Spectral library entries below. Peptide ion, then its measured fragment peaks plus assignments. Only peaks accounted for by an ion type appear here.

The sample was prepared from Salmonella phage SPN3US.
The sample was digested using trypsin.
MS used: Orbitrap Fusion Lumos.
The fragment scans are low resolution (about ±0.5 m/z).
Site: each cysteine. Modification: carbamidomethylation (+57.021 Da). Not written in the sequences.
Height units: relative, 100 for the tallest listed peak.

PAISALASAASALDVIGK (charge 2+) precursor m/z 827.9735
<pre>
141.1,30.3 <a_2+>
169.1,100.0 <b_2+>
204.2,25.8 <y_2+>
254.2,18.4 <a_3+>
282.2,45.7 <b_3+>
300.2,16.1 <y_3-NH3+>
317.2,25.9 <y_3+>
351.2,15.8 <b_4-H2O+>
369.2,24.5 <b_4+>
412.2,19.6 <a_5+>
416.2,17.1 <y_4+>
422.2,28.5 <b_5-H2O+>
440.2,45.2 <b_5+>
553.3,18.0 <b_6+>
1031.5,15.4 <y_11+>
</pre>
How sure: 0.99